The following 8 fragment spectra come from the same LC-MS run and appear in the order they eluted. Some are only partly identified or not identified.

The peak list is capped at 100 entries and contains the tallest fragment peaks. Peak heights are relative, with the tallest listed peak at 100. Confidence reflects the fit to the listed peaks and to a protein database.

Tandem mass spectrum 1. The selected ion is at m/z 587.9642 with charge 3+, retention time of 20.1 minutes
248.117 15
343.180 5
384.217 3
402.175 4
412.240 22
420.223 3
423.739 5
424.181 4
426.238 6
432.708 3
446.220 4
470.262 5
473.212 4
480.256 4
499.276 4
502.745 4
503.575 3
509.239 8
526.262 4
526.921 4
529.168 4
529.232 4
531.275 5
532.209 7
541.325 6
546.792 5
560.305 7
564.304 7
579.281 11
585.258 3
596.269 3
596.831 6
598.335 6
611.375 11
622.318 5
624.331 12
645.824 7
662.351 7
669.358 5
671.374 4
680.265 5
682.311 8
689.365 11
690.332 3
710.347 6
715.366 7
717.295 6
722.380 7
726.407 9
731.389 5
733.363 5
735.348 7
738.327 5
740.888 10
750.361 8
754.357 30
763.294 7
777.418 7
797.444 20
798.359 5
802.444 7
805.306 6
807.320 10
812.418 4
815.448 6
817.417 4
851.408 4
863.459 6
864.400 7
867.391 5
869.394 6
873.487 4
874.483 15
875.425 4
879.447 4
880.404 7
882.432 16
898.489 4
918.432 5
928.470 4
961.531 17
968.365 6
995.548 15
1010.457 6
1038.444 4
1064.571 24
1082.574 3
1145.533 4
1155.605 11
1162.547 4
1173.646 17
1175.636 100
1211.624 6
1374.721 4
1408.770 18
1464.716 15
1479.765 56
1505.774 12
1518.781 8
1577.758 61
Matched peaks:
* 726.407 = y7
* 797.444 = y8 +A
* 898.489 = y9 +T
* 995.548 = y10 +P
* 1162.547 = y11 +S[+79.9663]
* 645.824 = y12(2+) +K
* 710.347 = y13(2+) +E
* 1577.758 = y15 +AS
* 864.400 = b8
* 1064.571 = y11-98
* 1145.533 = y11-17
* 596.831 = y12-98(2+)
* 1408.770 = y14-98
* 1479.765 = y15-98
* 669.358 = b7-98
* 424.181 = b8-17(2+)
Possible peptides:
1) ALASEKS[+79.9663]PTADAKPAPK [98%]
Elemental formula: C73H125N20O28P | From protein: Ladinin-1 (LAD1, O00515) | Position in protein: 266-282

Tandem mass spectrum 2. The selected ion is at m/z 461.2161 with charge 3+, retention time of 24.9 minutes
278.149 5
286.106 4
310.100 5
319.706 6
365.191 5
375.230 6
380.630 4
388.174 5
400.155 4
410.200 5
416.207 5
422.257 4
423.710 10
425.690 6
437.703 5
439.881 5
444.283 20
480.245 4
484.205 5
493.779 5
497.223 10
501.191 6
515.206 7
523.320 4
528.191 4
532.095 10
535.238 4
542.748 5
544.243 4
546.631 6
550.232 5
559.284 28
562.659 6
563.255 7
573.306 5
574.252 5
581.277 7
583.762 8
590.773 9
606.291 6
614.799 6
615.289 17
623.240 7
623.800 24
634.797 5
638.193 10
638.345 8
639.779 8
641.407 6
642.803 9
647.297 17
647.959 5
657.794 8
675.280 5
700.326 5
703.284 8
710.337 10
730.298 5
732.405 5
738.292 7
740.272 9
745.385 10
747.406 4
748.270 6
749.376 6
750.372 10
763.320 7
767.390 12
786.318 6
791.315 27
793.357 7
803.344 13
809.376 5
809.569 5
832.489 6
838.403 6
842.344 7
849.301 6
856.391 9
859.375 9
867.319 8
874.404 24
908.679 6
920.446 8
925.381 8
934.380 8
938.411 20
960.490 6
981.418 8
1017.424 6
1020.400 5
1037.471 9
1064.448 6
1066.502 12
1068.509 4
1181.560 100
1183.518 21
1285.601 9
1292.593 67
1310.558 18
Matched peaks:
* 444.283 = y4
* 809.376 = y6 +W[+31.9898]M[+15.9949]
* 938.411 = y7 +E
* 1066.502 = y8 +K
* 1181.560 = y9 +D
* 1310.558 = y10 +E
* 791.315 = b6
* 573.306 = y5-18
* 745.385 = y6-64
* 1292.593 = y10-18
* 647.297 = y10-17(2+)
* 763.320 = a6
* 439.881 = p-64(3+)
Possible peptides:
1) AEDKEW[+31.9898]M[+15.9949]PVTK [90%]
Elemental formula: C59H92N14O22S | From protein: Small ribosomal subunit protein uS5 (RPS2, P15880) | Position in protein: 55-65

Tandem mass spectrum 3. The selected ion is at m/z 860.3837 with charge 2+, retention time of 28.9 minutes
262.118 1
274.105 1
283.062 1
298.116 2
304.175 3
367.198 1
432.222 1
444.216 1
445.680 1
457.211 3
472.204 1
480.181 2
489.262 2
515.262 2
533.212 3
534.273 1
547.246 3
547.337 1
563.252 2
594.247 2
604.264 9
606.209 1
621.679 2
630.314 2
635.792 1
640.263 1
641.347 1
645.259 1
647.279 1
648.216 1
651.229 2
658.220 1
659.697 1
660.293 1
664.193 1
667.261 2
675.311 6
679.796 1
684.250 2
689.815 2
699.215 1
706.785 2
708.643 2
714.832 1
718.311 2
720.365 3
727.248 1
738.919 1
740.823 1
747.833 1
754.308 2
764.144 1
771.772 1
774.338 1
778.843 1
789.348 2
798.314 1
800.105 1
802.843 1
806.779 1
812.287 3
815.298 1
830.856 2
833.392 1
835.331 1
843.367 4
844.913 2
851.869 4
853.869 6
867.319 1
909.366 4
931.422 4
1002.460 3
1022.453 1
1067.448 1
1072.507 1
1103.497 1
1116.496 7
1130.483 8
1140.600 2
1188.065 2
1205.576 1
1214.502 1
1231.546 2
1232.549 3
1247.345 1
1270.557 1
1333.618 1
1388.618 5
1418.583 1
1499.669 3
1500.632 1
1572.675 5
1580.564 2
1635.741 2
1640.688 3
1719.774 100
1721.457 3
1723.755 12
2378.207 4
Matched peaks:
* 432.222 = y4
* 547.246 = y5 +N[+0.9840]
* 675.311 = y7 +AG
* 931.422 = y10 +AGQ
* 1002.460 = y11 +A
* 1231.546 = y13 +DN
* 1572.675 = y17
* 604.264 = b6
* 718.311 = b7 +N
* 789.348 = b8 +A
* 1116.496 = b12
* 457.211 = y10-18(2+)
* 1214.502 = y13-17
* 843.367 = b9-17
* 1270.557 = b14-18
* 851.869 = p-17(2+)
* 1719.774 = p
* 1232.549 = y13 isotope
Possible peptides:
1) FGQGVDNAAGQAGN[+0.9840]EAGR [98%]
Elemental formula: C69H106N24O28 | From protein: Suprabasin (SBSN, Q6UWP8) | Position in protein: 152-169

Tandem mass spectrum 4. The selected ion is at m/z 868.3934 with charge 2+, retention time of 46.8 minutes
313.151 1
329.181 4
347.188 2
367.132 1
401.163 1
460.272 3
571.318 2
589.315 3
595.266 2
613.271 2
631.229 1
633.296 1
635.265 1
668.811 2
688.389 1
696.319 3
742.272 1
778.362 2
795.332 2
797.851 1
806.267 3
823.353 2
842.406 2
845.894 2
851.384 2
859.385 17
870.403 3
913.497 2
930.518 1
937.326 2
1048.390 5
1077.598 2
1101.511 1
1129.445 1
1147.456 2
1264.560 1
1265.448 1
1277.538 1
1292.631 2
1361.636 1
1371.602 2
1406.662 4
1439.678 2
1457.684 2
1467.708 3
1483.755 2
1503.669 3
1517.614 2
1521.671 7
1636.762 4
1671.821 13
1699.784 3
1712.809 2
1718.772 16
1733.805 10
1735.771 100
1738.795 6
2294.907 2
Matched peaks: none
Possible peptides: not identified

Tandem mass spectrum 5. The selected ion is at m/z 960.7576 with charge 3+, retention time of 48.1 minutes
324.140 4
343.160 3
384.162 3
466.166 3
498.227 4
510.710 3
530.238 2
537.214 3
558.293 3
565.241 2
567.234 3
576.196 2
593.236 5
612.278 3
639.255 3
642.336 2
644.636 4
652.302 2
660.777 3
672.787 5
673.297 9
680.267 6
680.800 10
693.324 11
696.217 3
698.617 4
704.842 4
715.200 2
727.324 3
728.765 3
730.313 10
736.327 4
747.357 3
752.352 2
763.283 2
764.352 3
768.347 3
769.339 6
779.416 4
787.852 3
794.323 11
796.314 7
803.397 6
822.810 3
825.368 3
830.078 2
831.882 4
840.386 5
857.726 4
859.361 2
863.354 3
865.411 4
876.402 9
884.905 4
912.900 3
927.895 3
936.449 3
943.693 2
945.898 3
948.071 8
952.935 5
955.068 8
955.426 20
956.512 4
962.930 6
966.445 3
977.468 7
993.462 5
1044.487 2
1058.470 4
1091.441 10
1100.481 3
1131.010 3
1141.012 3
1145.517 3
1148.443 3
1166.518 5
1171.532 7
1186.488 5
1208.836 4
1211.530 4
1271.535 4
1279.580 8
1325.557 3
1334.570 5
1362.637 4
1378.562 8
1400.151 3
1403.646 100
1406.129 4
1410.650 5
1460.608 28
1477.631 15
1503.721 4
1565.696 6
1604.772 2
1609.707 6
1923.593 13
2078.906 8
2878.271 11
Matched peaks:
* 764.352 = y8
* 865.411 = y9 +T
* 993.462 = y10 +Q
* 1403.646 = y15
* 593.236 = b4
* 680.267 = b5 +S
* 794.323 = b6 +N
* 1091.441 = b9 +PEA
* 1378.562 = b12 +GET
* 1477.631 = b13 +V
* 693.324 = y15-18(2+)
* 730.313 = b6-64
* 1460.608 = b13-17
* 565.241 = a4
* 955.068 = p-17(3+)
Possible peptides:
1) W[+31.9898]M[+15.9949]QVSNPEAGETVPGGQAQTGASTESGR [40%]
2) another sequence or form [60%]

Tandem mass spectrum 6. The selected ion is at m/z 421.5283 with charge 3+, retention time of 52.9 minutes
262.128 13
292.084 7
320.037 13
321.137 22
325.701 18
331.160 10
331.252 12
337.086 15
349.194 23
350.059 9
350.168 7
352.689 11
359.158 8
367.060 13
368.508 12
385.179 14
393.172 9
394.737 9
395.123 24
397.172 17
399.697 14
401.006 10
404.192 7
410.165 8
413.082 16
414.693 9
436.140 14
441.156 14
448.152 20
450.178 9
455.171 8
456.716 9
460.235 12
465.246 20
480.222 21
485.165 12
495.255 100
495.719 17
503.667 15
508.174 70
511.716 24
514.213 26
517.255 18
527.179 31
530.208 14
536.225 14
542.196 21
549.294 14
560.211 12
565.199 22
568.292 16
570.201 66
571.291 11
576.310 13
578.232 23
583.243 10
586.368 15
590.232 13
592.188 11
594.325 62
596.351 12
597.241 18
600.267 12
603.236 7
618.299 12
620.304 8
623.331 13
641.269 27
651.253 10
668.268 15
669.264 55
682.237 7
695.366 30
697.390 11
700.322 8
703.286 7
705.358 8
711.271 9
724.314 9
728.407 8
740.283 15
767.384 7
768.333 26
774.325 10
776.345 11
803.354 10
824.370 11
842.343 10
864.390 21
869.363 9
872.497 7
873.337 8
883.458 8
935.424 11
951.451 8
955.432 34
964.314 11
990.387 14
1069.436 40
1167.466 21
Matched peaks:
* 495.255 = y4
* 594.325 = y5 +V
* 441.156 = b4
* 570.201 = b5 +E
* 669.264 = b6 +V
* 768.333 = b7 +V
* 331.160 = y3-17
* 576.310 = y5-18
* 651.253 = b6-18
* 641.269 = a6
Possible peptides:
1) LDTSEVVFNSK with an aluminium ion in place of three protons (+23.958 Da) (unlocalised) [25%]
2) another sequence or form [75%]

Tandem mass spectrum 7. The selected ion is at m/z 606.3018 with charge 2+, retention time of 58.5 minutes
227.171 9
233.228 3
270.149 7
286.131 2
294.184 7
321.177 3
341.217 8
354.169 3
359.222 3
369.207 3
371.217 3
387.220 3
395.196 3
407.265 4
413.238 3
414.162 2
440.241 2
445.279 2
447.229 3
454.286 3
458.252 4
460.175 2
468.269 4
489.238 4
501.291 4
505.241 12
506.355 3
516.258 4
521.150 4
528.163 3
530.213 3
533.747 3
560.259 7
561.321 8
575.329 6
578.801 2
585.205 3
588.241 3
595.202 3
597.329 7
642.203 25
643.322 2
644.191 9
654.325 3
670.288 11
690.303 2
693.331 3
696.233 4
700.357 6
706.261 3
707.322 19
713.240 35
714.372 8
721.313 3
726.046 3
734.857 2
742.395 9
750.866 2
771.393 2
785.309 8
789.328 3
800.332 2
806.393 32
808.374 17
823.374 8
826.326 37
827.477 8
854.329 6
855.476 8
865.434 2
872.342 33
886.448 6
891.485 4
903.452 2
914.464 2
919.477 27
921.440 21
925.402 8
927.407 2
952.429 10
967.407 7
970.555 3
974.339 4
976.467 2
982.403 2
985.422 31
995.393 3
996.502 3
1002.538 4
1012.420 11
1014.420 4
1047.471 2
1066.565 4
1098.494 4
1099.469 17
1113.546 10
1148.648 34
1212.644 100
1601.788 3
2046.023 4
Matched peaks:
* 321.177 = y3 +SSK
* 670.288 = y5 +M[+15.9949]W[+15.9949]
* 785.309 = y6 +D
* 872.342 = y7 +S
* 985.422 = y8 +L
* 1098.494 = y9 +L
* 227.171 = b2 +LL
* 505.241 = y4-18
* 721.313 = y6-64
* 854.329 = y7-18
* 967.407 = y8-18
* 1047.471 = b9-18
Possible peptides:
1) LLLSDM[+15.9949]W[+15.9949]SSK [90%]
Elemental formula: C53H86N12O18S | From protein: Plakophilin-1 (PKP1, Q13835) | Position in protein: 706-715

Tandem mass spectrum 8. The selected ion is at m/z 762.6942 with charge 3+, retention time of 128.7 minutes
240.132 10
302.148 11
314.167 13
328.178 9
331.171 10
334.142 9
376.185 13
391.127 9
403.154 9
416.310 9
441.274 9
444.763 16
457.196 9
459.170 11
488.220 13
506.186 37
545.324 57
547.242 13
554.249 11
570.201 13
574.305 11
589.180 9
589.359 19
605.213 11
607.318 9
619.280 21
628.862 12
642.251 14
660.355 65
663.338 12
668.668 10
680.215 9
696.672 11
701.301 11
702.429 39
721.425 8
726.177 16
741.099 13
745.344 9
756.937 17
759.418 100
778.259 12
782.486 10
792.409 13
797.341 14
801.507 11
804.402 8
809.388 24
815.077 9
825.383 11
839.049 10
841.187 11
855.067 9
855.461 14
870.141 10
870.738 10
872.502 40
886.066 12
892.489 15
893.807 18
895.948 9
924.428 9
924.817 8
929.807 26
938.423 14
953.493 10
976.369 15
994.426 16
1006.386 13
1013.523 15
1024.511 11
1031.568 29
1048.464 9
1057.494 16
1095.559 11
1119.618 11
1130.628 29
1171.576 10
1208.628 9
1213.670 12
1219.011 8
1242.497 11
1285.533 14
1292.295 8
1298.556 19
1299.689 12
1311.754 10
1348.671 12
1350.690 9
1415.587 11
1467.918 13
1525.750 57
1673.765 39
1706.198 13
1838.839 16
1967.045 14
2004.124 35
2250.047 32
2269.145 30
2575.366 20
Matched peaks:
* 545.324 = y5
* 660.355 = y6 +D
* 759.418 = y7 +V
* 872.502 = y8 +L
* 1348.671 = y12
* 1057.494 = y18(2+)
* 809.388 = b7
* 938.423 = b8 +E
* 1285.533 = b11 +AM[+15.9949]E
* 855.461 = y8-17
* 825.383 = y14-18(2+)
* 302.148 = b3-18
* 376.185 = int FLD
* 506.186 = int DAW[+3.9949]E
Possible peptides:
1) ATFLDAW[+3.9949]EAM[+15.9949]EELVDEGLVK [35%]
2) another sequence or form [65%]

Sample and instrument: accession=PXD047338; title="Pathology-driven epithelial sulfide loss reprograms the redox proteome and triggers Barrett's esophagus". Sample organism: Homo sapiens. Biopsies lysed in HEN buffer with NBF-Cl; persulfidated proteins enriched (dimedone-based switch) or total proteome after methanol/chloroform precipitation; trypsin digestion, HLB desalting; nanoLC C18 gradient, timsTOF Pro 2 PASEF DDA; PEAKS Online. Conditions of this sample: material: esophageal biopsy. The protein sample was treated with trypsin for digestion. Instrument of acquisition: timsTOF Pro 2.